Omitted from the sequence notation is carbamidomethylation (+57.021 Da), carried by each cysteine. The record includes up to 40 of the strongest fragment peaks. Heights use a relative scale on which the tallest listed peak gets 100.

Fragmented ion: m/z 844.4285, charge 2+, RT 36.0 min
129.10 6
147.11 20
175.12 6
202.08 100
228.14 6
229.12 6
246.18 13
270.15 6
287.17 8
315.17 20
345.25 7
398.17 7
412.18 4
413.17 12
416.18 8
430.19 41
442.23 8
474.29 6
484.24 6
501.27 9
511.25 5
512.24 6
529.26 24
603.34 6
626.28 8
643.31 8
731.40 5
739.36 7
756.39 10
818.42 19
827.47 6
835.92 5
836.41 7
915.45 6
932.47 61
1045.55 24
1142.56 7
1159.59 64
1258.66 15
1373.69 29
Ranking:
1) SNIDVNINSQEEVVK, probability 0.99
Molecular formula: C70H118N20O28; Monoisotopic mass: 1686.8424 Da; Matched intensity: 93%; Protein: Band 4.1-like protein 5 (EPB41L5, Q9HCM4); Position in protein: 524-538; Species: Homo sapiens; Observed mass: 1686.842 Da; Residues the ladder does not order: S1-N2
What each peak is:
129.10 6 y1-18
147.11 20 y1
175.12 6 ?
202.08 100 b2
228.14 6 int NI
229.12 6 int ID
246.18 13 y2
270.15 6 ?
287.17 8 a3
315.17 20 b3
345.25 7 y3
398.17 7 ?
412.18 4 b4-18
413.17 12 b4-17
416.18 8 ?
430.19 41 b4
442.23 8 int NIDV
474.29 6 y4
484.24 6 ?
501.27 9 a5
511.25 5 b5-18
512.24 6 b5-17
529.26 24 b5
603.34 6 y5
626.28 8 b6-17
643.31 8 b6
731.40 5 y6
739.36 7 b7-17
756.39 10 b7
818.42 19 y7
827.47 6 ?
835.92 5 precursor-17(2+)
836.41 7 ?
915.45 6 y8-17
932.47 61 y8
1045.55 24 y9
1142.56 7 y10-17
1159.59 64 y10
1258.66 15 y11
1373.69 29 y12

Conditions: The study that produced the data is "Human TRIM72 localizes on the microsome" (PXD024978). Organism: Homo sapiens. Peptides were produced with trypsin as the protease. How were the spectra acquired? On Q Exactive, using HCD.